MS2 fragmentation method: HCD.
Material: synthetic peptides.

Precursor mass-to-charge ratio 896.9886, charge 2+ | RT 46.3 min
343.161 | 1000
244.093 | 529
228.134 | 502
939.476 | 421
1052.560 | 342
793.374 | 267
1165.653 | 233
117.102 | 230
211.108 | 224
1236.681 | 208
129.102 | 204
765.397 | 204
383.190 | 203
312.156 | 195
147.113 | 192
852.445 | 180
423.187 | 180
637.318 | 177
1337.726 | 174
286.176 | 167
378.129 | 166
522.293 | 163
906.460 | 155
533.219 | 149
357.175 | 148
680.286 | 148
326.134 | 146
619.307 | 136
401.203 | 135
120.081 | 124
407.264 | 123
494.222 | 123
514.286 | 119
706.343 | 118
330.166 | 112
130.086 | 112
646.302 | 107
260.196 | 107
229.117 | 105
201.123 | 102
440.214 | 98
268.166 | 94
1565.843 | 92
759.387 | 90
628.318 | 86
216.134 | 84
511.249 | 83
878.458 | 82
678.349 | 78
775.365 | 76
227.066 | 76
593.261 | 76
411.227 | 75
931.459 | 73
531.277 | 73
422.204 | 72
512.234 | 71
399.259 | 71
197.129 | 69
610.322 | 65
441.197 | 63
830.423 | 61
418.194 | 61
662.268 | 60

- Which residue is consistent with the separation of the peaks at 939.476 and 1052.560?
  The distance between the peaks is 113.084, which fits the residue mass of leucine or isoleucine (L/I), 113.084.

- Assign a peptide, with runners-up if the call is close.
  VQDLTALLSSKDDFIK (very strong, 99%)

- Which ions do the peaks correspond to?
  imm. F (120.081) | y(1)-H2O (129.102) | y(1)-NH3 (130.086) | y(1) (147.113) | internal LS (201.123) | b(2)-NH3 (211.108) | internal SK (216.134) | b(2) (228.134) | internal DL (229.117) | internal QD (244.093) | y(2) (260.196) | internal LTA-H2O (268.166) | internal LTA (286.176) | internal DLT-H2O (312.156) | b(3)-NH3 (326.134) | internal DLT (330.166) | b(3) (343.161) | internal QDL (357.175) | internal DDF (378.129) | internal LTAL (399.259) | internal DLTA (401.203) | y(3) (407.264) | internal SSKD (418.194) | y(4) (522.293) | b(6)-H2O (610.322) | y(5)-H2O (619.307) | y(5) (637.318) | y(7) (852.445) | y(8) (939.476) | y(9) (1052.560) | y(10) (1165.653) | y(11) (1236.681) | y(12) (1337.726) | y(14) (1565.843)

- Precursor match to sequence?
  +0.5 ppm, based on a calculated m/z of 896.9882.

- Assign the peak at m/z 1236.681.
  m/z 1236.681 corresponds to y(11), i.e. the last 11 residues (ALLSSKDDFIK), charge 1+.

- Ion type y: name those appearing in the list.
  y1, y2, y3, y4, y5, y7, y8, y9, y10, y11, y12 and y14.